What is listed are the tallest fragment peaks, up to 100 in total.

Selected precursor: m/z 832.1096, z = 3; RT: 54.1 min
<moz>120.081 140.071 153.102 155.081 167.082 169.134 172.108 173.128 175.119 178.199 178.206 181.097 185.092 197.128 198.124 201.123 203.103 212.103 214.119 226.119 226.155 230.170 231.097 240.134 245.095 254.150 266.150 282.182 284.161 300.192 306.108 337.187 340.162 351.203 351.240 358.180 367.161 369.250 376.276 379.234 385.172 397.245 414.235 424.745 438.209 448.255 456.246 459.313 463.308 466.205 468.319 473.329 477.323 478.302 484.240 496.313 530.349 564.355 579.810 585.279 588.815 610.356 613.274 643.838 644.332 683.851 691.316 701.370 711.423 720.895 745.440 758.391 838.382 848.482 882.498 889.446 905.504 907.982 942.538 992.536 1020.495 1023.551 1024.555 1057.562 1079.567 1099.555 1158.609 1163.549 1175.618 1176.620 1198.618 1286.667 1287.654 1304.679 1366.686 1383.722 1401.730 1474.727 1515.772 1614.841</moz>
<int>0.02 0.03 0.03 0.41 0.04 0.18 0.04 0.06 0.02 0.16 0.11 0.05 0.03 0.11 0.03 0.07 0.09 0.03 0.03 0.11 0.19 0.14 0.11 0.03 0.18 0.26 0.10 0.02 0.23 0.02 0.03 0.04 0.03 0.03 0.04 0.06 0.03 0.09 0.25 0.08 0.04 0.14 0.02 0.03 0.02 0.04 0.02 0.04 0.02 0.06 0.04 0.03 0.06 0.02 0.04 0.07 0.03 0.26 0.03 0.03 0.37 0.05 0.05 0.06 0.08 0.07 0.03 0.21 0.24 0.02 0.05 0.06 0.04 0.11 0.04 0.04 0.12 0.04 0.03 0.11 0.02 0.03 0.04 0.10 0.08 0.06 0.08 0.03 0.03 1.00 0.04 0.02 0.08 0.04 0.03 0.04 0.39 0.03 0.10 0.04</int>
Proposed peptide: TEPGVPVSLVNPQPSSGHFSTK[TMT6plex], 0.99
Elemental formula: C108[13C]4H177N28[15N]O35; Calculated mass: 2493.3066 Da; Precursor mass error: +0.1 ppm; Intensity explained: 75%; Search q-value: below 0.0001; Source protein: Leucine--tRNA ligase, cytoplasmic (Lars1, Q8BMJ2); Location: 1065-1086; Observed mass: 2493.307 Da; Order not shown by the fragments: T1-E2, P3-G4, P6-V7, S8-L9
Peak identities:
y9	1176.62
internal PG	155.08
y11	1401.73
y9²⁺	588.82
internal PGV	254.15
y3	564.36
y1	376.28
y4	711.42
internal PVS	284.16
y11²⁺	701.37
internal VP-CO	169.13
internal PVSL	397.25
tag ion	230.17
y6	905.50
b2	231.10
y7	992.54
internal VP	197.13
internal PQ	226.12
y5	848.48
y12	1515.77
internal PVS-H2O	266.15
a2	203.10
y8	1079.57
y10-NH3	1287.65
y9-H2O	1158.61
y10-NH3²⁺	644.33
internal SL	201.12
internal PVSLV	496.31
y2	477.32
internal PSSGH	466.21
internal SL-CO	173.13
y12²⁺	758.39
y10-H2O²⁺	643.84
internal PVSLVN	610.36
internal PSSGHF	613.27
internal PS-H2O	167.08
y15²⁺	907.98
b4	385.17
b5	484.24
y13	1614.84
y10	1304.68
y2-H2O	459.31
y11-H2O	1383.72
internal NPQ	340.16
y9-H2O²⁺	579.81
internal PS	185.09
internal PQ-CO	198.12
y5²⁺	424.75
internal PGVP	351.20
internal VN	214.12
internal NP	212.10
b4-H2O	367.16
imm. F	120.08
a5	456.25
internal SLVN	414.24
internal VSL	300.19
y10-H2O	1286.67
internal VSL-H2O	282.18

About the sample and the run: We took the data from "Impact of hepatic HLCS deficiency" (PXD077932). Organism of origin: Mus musculus. Experimental condition: run type: fraction series; material: liver; genotype: Hlcs floxed; time: 24 h fasted; tmt mix: eGFP-injected control and iCre-injected Hlcs liver knockout; fraction: 13. Digestion of the proteins employed trypsin. Run on Orbitrap Fusion Lumos, fragmented with HCD.